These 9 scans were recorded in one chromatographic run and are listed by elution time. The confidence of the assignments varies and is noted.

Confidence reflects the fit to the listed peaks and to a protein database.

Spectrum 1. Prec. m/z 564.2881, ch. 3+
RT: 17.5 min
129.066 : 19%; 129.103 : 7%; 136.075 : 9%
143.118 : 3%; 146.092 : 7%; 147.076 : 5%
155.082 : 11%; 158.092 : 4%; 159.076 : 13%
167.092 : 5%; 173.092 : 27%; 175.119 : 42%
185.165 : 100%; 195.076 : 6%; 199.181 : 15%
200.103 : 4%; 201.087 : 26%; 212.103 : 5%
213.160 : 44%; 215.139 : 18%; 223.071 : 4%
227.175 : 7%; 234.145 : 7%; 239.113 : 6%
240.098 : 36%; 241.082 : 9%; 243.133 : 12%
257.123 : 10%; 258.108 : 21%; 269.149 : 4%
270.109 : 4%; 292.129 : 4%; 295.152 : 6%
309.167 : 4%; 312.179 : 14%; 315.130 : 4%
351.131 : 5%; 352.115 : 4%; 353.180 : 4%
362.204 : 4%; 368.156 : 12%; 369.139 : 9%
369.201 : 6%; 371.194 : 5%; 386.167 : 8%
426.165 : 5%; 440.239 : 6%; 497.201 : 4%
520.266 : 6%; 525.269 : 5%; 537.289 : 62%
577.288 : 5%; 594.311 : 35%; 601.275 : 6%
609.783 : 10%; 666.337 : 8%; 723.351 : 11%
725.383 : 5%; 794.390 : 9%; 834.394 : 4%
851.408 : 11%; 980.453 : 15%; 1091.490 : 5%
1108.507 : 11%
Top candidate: VLLEQQEQE(+57.02)PQHR
Confidence in the match: medium
Next best: VLLEQQE(+57.02)QEPQHR (very low)
Positional isomers that this scan does not fully resolve.
Annotation under the best match: y1-NH3 (158.09), y1 (175.12), a2 (185.17), internal-LL-CO (199.18), b2 (213.16), internal-LE-CO (215.14), internal-LL (227.18), internal-EQ-H2O (240.10), internal-LE (243.13), internal-QQ (257.12), internal-EQ (258.11), y4²⁺ (269.15), y2-NH3 (295.15), y2 (312.18), internal-QE(+57.02) (315.13), y5-H2O²⁺ (353.18), internal-EQQ-H2O (368.16), internal-LEQ (371.19), internal-EQQ (386.17), y3 (440.24), y4-NH3 (520.27), y4 (537.29), y9-H2O²⁺ (609.78), y5 (723.35), y6-NH3 (834.39), y6 (851.41), y7 (980.45), y8-NH3 (1091.49), y8 (1108.51)

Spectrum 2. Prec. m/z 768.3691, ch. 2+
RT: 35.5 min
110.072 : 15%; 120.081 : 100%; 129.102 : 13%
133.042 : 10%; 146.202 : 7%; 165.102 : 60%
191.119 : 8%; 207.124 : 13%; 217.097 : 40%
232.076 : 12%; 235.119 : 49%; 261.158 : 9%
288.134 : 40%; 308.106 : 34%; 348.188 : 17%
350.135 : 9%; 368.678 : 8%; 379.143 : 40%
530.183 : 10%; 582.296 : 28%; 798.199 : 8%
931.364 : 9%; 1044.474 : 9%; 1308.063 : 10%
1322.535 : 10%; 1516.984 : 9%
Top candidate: FC(+57.02)ALIDYAPHSNK
Confidence in the match: fairly high
Formula: C69H102N18O20S
Annotation: imm. H (110.07), imm. F (120.08), y1-H2O (129.10), imm. C(cam) (133.04), internal-PH-CO (207.12), internal-C(+57.02)A (232.08), internal-PH (235.12), y2 (261.16), b2 (308.11), y3 (348.19), internal-DYA (350.14), b3 (379.14), y5 (582.30)

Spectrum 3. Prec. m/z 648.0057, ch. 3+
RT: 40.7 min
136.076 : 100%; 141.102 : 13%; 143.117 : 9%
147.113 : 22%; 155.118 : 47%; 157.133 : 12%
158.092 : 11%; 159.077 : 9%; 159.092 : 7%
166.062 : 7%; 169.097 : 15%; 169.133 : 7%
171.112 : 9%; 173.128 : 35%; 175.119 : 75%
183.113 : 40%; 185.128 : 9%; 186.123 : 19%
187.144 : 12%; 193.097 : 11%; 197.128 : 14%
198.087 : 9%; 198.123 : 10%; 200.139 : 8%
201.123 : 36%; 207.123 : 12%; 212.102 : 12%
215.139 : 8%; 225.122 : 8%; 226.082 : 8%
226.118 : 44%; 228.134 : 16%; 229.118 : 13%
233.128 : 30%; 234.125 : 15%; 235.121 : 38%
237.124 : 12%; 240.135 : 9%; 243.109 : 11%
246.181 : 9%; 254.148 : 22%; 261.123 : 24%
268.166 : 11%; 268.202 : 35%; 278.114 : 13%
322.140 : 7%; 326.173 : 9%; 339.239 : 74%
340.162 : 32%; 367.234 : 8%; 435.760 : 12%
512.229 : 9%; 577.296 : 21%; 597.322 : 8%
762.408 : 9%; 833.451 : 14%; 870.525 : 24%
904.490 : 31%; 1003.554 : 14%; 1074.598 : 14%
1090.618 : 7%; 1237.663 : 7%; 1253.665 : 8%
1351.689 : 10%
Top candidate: VEPYVTYGYPNLK(+57.02)SVR
Confidence in the match: very low
Annotation: imm. Y (136.08), y1-NH3 (158.09), y1 (175.12), a2 (201.12), b2 (229.12), internal-TYG (322.14), b3 (326.17), y7²⁺ (435.76), y7 (870.53), y9 (1090.62), y10 (1253.67)

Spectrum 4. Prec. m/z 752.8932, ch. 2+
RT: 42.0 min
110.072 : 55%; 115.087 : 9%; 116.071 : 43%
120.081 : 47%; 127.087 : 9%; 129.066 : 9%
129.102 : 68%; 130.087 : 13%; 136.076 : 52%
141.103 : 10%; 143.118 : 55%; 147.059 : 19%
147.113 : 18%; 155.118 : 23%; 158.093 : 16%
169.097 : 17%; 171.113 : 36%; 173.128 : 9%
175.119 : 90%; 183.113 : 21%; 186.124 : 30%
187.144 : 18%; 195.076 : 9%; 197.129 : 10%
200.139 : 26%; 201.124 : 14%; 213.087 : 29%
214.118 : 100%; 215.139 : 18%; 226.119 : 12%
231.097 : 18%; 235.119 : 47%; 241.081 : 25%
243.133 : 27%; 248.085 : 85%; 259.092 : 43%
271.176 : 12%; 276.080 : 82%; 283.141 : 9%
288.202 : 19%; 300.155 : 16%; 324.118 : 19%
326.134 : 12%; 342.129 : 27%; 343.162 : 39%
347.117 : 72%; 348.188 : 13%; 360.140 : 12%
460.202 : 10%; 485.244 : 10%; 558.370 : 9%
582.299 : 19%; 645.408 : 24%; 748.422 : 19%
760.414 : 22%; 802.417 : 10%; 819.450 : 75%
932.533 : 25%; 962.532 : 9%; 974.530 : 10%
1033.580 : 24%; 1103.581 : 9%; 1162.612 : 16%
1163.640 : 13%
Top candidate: not identified

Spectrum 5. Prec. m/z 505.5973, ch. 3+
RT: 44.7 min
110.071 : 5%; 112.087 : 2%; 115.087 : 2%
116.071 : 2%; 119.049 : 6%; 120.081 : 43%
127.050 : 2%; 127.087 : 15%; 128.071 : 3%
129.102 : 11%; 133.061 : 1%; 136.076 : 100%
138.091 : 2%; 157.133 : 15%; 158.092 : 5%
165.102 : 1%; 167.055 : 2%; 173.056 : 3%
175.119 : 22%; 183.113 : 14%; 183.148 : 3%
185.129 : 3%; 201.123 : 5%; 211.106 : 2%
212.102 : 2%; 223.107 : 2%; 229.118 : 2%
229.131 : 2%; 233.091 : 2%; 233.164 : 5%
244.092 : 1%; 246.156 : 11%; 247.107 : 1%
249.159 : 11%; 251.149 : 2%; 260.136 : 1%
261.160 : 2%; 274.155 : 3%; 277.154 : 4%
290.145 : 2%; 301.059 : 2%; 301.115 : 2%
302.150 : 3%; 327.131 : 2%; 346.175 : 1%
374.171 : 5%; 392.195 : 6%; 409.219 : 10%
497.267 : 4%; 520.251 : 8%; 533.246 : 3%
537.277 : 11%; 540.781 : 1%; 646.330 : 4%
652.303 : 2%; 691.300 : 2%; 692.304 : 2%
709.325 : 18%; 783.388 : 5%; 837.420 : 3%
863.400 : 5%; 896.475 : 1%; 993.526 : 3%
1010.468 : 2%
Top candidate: ALYSSPIHIWD(+57.02)R
Confidence in the match: low
Next best: ALYSSPIH(+57.02)IWDR (very low)
Positional isomers that this scan does not fully resolve.
Annotation under the best match: imm. H (110.07), imm. R-NH3 (112.09), imm. Y (136.08), a2 (157.13), y1-NH3 (158.09), y1 (175.12), b2 (185.13), internal-LY-CO (249.16), internal-IH (251.15), internal-LY (277.15), y5²⁺ (392.20), y7²⁺ (497.27), y3 (533.25), y8²⁺ (540.78), y4 (646.33), y5 (783.39), y6 (896.48), y7 (993.53)

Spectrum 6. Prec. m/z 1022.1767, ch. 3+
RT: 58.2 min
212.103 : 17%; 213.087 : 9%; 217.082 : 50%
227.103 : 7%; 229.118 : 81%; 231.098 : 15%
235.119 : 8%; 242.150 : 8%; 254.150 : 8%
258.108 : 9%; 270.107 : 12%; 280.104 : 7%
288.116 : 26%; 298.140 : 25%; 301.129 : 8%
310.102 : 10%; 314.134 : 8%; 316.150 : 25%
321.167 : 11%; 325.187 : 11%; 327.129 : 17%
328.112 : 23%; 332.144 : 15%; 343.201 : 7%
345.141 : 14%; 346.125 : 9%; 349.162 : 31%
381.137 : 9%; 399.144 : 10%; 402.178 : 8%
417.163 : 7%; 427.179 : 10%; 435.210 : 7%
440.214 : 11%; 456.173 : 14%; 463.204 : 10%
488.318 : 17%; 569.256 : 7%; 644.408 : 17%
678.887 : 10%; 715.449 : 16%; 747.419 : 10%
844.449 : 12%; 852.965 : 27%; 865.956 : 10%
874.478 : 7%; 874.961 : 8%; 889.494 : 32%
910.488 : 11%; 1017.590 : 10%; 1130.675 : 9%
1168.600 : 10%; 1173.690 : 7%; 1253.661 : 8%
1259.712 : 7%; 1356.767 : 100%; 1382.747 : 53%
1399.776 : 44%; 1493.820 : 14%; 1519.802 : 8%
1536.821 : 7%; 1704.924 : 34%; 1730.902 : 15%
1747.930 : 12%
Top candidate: VESEAGLTETWNPNHPELK(+57.02)C(+57.02)AGVSLIR
Confidence in the match: very low
Annotation: b2 (229.12), internal-AGL (242.15), internal-EAG (258.11), b3-H2O (298.14), internal-TET-H2O (314.13), b3 (316.15), internal-ESE-H2O (328.11), internal-TET (332.14), internal-SEAG (345.14), internal-ESE (346.13), internal-PNH (349.16), internal-TWN (402.18), internal-ESEA (417.16), b4-H2O (427.18), internal-NPNH (463.20), y4 (488.32), y6 (644.41), y7 (715.45), y15-NH3²⁺ (865.96), y15²⁺ (874.48), y10 (1173.69), y12-NH3 (1382.75), y12 (1399.78), y13-NH3 (1519.80), y13 (1536.82), y15-NH3 (1730.90), y15 (1747.93)

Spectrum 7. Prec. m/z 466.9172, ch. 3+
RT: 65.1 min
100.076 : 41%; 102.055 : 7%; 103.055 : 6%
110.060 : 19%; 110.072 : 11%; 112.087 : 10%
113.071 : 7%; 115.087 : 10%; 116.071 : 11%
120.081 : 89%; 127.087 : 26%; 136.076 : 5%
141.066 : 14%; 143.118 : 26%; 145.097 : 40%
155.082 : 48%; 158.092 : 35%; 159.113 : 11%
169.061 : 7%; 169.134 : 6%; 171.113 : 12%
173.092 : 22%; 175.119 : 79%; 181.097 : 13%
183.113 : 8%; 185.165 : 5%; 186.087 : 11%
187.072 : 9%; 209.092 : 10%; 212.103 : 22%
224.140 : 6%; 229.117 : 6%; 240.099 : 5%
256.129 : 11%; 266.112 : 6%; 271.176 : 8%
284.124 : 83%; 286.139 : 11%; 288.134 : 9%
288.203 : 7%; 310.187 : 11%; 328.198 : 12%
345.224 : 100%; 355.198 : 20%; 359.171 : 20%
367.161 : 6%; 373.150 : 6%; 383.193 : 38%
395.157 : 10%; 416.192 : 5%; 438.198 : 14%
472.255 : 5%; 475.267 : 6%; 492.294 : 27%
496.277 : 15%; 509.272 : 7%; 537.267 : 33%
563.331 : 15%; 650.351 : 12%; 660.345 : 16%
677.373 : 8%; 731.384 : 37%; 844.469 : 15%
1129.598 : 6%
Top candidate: ATPGEVLAN(-17.03)AFGLR
Confidence in the match: medium
Annotation: imm. E (102.06), imm. R-NH3 (112.09), imm. F (120.08), internal-AN(-17.03)-CO (141.07), internal-GL-CO (143.12), a2 (145.10), b2-H2O (155.08), y1-NH3 (158.09), internal-AN(-17.03) (169.06), internal-GL (171.11), b2 (173.09), y1 (175.12), internal-GE (187.07), internal-EV (229.12), internal-AN(-17.03)A (240.10), internal-TPG (256.13), internal-PGE-H2O (266.11), y2-NH3 (271.18), internal-PGE (284.12), internal-GEV (286.14), y2 (288.20), y3-NH3 (328.20), y3 (345.22), internal-N(-17.03)AFG (373.15), internal-PGEV (383.19), b5-H2O (438.20), y4-NH3 (475.27), y4 (492.29), internal-PGEVL (496.28), b6-H2O (537.27), y5 (563.33), b7-H2O (650.35), y6 (660.35), y7 (731.38), y8 (844.47), y11 (1129.60)

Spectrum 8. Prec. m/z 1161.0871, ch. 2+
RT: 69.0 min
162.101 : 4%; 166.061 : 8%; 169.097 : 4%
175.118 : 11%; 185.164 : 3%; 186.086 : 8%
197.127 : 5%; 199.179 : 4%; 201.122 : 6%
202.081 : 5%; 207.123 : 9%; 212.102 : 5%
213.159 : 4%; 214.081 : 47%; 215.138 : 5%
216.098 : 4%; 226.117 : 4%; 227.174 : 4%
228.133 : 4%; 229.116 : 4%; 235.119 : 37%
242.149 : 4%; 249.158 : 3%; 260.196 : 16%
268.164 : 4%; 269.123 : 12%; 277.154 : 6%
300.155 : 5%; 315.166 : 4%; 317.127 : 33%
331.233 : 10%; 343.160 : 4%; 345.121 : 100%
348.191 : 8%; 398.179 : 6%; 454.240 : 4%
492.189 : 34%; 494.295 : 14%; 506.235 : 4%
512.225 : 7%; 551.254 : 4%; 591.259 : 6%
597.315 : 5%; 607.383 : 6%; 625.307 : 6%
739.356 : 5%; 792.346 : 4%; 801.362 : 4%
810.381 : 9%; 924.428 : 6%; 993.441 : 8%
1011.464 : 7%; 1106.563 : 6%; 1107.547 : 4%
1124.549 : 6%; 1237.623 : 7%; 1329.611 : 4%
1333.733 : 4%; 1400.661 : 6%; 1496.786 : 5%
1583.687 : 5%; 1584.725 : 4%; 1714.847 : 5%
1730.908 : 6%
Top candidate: (+27.99)-NAMFVPHYNLNANSIIYALK
Confidence in the match: low
Next best: (+27.99)-NAMFVPHYNLNANSILYALK (low)
I/L variants: identical fragment masses.
Annotation under the best match: a2 (186.09), internal-VP (197.13), internal-II-CO (199.18), internal-SI (201.12), internal-NS (202.08), internal-PH-CO (207.12), b2 (214.08), internal-II (227.17), internal-NL (228.13), internal-PH (235.12), internal-IY-CO (249.16), y2 (260.20), internal-IY (277.15), internal-NSI (315.17), a3 (317.13), y3 (331.23), b3 (345.12), internal-IYA (348.19), internal-PHY (398.18), b4 (492.19), y4 (494.30), internal-PHYN (512.23), b5 (591.26), y5 (607.38), internal-PHYNL (625.31), b14-H2O²⁺ (792.35), b14²⁺ (801.36), b11 (1329.61), y12 (1333.73), b12 (1400.66), y13 (1496.79), b14-H2O (1583.69), y15 (1730.91)

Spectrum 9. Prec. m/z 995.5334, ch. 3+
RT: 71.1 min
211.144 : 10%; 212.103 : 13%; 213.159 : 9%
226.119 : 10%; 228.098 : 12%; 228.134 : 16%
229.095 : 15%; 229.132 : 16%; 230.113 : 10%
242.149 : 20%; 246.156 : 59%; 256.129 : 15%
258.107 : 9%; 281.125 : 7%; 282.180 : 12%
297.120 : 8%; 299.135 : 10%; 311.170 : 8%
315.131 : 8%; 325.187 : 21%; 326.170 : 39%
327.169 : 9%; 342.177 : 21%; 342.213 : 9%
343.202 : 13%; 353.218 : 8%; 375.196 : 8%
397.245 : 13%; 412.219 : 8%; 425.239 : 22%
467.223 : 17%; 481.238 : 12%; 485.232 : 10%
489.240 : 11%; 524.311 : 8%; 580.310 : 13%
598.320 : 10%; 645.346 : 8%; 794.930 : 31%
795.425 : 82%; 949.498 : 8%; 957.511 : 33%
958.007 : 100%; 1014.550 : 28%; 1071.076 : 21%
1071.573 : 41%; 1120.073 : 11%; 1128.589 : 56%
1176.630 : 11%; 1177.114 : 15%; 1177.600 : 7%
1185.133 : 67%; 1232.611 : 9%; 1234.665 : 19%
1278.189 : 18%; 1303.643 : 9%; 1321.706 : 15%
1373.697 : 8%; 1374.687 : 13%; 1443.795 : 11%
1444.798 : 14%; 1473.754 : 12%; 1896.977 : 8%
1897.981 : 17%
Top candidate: LAGTSSVINNLPLDVVAATFN(+0.98)LQRNEAR
Confidence in the match: low
Next best: LAGTSSVINNLPLDVVAATFNLQ(+0.98)RNEAR (low)
Positional isomers that this scan does not fully resolve.
Annotation under the best match: internal-LP (211.14), internal-AGT-H2O (212.10), internal-VI (213.16), internal-IN (228.13), internal-NN (229.10), y2-NH3 (229.13), internal-AGT (230.11), b3 (242.15), y2 (246.16), internal-NEA-H2O (297.12), internal-NEA (315.13), b4-H2O (325.19), internal-PLD (326.17), internal-INN (342.18), b4 (343.20), y3 (375.20), b5-H2O (412.22), internal-PLDV (425.24), y4 (489.24), internal-PLDVV (524.31), b7-H2O (598.32), y5 (645.35), y14²⁺ (795.43), y17-NH3²⁺ (949.50), b10 (957.51), y17²⁺ (958.01), y18²⁺ (1014.55), y19²⁺ (1071.57), y20-NH3²⁺ (1120.07), y20²⁺ (1128.59), y21-NH3²⁺ (1176.63), y21²⁺ (1185.13), y10-NH3 (1232.61), y22²⁺ (1234.67), y23²⁺ (1278.19), y11-NH3 (1303.64), y24²⁺ (1321.71), y12-H2O (1373.70), y12-NH3 (1374.69), y13-NH3 (1473.75), y17-H2O (1896.98), y17-NH3 (1897.98)

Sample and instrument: Protein cleavage by trypsin. Note that fragmentation was by HCD.